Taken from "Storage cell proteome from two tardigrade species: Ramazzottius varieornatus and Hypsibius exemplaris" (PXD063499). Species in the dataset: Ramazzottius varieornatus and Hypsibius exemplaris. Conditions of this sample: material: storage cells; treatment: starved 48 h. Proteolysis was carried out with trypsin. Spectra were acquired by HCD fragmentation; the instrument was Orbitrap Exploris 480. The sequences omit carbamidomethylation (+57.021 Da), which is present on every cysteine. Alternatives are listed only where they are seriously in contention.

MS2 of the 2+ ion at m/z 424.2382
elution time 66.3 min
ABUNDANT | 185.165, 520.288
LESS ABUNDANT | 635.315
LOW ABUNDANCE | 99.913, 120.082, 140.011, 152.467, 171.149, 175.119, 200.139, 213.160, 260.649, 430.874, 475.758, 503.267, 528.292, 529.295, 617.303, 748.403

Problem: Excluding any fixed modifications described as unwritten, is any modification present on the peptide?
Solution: No, none.

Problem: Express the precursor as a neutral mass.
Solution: 846.462 Da, i.e. (m/z − 1.00728) × 2.

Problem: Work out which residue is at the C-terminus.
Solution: That is arginine (R).

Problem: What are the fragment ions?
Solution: 120.08: immonium F, 175.12: y1, 185.17: a2, 213.16: b2, 260.65: y4 2+, 503.27: y4-NH3, 520.29: y4, 617.30: y5-H2O, 635.32: y5, 748.40: y6

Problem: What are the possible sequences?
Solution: VIDPFTR
P(correct): 0.95

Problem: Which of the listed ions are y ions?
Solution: y1, y4, y5 and y6.

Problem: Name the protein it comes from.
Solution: Small ribosomal subunit protein eS1 (RvY_18328-1, A0A1D1WB24, Ramazzottius varieornatus), residues 21 to 27 (not unique: other genes encoding it, 1).

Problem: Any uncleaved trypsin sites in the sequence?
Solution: Zero missed sites.